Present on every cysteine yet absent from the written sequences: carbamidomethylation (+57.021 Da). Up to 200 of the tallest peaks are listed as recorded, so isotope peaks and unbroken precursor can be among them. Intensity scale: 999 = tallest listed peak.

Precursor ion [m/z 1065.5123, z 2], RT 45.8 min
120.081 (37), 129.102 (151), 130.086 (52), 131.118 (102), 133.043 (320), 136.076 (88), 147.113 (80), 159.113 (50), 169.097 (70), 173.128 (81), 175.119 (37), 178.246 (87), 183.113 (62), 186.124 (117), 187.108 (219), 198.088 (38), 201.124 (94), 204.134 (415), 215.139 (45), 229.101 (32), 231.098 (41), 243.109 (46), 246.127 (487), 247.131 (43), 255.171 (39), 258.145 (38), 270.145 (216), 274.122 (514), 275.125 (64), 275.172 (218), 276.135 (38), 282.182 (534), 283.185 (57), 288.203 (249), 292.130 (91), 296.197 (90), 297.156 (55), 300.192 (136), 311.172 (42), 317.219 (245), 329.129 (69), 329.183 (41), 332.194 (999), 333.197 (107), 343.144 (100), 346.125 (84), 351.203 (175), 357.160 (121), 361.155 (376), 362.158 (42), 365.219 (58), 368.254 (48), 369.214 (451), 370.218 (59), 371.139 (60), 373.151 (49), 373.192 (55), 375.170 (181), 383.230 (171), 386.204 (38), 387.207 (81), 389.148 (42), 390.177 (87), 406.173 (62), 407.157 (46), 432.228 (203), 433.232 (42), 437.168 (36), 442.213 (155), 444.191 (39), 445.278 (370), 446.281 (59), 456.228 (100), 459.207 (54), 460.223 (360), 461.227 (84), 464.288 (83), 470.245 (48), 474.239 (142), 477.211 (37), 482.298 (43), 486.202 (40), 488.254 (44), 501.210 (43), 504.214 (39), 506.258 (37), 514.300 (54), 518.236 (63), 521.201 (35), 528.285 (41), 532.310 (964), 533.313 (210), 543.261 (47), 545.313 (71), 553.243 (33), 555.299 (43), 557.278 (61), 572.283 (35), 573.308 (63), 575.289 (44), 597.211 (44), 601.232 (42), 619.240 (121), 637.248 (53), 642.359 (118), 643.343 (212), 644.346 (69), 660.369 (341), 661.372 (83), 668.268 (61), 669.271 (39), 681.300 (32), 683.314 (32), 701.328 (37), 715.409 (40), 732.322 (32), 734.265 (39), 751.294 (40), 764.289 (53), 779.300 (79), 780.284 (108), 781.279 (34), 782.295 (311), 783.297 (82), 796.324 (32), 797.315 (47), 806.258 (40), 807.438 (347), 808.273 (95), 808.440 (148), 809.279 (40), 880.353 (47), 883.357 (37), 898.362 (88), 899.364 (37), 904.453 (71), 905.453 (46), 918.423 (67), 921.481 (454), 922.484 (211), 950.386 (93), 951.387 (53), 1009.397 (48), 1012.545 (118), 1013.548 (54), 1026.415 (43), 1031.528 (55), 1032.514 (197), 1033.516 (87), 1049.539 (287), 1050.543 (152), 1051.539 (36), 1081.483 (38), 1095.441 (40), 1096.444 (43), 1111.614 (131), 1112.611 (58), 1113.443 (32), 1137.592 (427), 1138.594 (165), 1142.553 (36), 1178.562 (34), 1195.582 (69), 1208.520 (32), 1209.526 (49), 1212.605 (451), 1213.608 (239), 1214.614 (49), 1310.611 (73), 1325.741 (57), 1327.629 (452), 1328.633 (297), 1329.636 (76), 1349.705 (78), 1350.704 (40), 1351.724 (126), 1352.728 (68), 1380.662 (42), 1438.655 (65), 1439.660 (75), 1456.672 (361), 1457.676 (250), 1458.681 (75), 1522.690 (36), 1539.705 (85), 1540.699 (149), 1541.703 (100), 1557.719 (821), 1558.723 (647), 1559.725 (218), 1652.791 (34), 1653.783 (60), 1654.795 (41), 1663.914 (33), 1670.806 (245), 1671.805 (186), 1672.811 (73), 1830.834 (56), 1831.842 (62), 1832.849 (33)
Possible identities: {"VSLCITEDYQNFQSLGAGK": "almost certain"}
Monoisotopic mass: 2129.0099 Da
Error: +0.1 ppm
Intensity explained: 73%
Cleavages seen: 17 of 18
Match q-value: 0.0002
Measured neutral mass: 2129.010 Da
Stretches of unproven order: V1-S2
Assigned peaks: immonium F 120.081 | y1-H2O 129.102 | y1-NH3 130.086 | immonium C(cam) 133.043 | immonium Y 136.076 | y1 147.113 | a2 159.113 | b2-H2O 169.097 | int SL-CO 173.128 | int SL-H2O 183.113 | y2-H2O 186.124 | b2 187.108 | int SL 201.124 | y2 204.134 | int IT 215.139 | int TE 231.098 | int QN 243.109 | int LC-CO 246.127 | int LC-CO 13C 247.131 | y3-NH3 258.145 | int LC 274.122 | int LC 13C 275.125 | y3 275.172 | int FQ 276.135 | b3-H2O 282.182 | b3-H2O 13C 283.185 | int YQ 292.130 | b3 300.192 | int QSL-H2O 311.172 | int QSL 329.183 | y4 332.194 | y4 13C 333.197 | int SLC-H2O 343.144 | int TED 346.125 | int CIT-H2O 357.160 | int SLC 361.155 | int SLC 13C 362.158 | int CIT 375.170 | int QSLG 386.204 | int LCI 387.207 | int QNF 390.177 | int YQN 406.173 | int DYQ 407.157 | a4 432.228 | a4 13C 433.232 | b4-H2O 442.213 | y5 445.278 | y5 13C 446.281 | int ITED 459.207 | b4 460.223 | b4 13C 461.227 | int SLCI 474.239 | int NFQS 477.211 | int LCIT 488.254 | int CITE 504.214 | y6-H2O 514.300 | int QNFQ 518.236 | int DYQN 521.201 | y6 532.310 | y6 13C 533.313 | a5 545.313 | int YQNF 553.243 | b5-H2O 555.299 | b5 573.308 | y7-H2O 642.359 | y7-NH3 643.343 | y7-NH3 13C 644.346 | y7 660.369 | y7 13C 661.372 | y8 807.438 | y8 13C 808.440 | y9-NH3 904.453 | y9-NH3 13C 905.453 | b8 918.423 | y9 921.481 | y9 13C 922.484 | y10-H2O 1031.528 | y10-NH3 1032.514 | y10-NH3 13C 1033.516 | y10 1049.539 | y10 13C 1050.543 | y10 13C2 1051.539 | b9 1081.483 | y11-NH3 1195.582 | y11 1212.605 | y11 13C 1213.608 | y11 13C2 1214.614 | y12-NH3 1310.611 | y12 1327.629 | y12 13C 1328.633 | y12 13C2 1329.636 | y13-H2O 1438.655 | y13-H2O 13C 1439.660 | y13 1456.672 | y13 13C 1457.676 | y13 13C2 1458.681 | y14-H2O 1539.705 | y14-NH3 1540.699 | y14-NH3 13C 1541.703 | y14 1557.719 | y14 13C 1558.723 | y14 13C2 1559.725 | y15-H2O 1652.791 | y15-NH3 1653.783 | y15-NH3 13C 1654.795 | y15 1670.806 | y15 13C 1671.805 | y15 13C2 1672.811 | y16 1830.834 | y16 13C 1831.842 | y16 13C2 1832.849

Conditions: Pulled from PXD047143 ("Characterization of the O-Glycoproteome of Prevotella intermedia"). The sample derives from Prevotella intermedia ATCC 25611 = DSM 20706. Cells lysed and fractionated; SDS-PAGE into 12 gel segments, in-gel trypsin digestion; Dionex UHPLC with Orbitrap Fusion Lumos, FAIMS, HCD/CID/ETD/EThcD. Conditions of this sample: strain: ATCC 25611. The enzyme used for digestion was trypsin. Instrument: Orbitrap Fusion Lumos.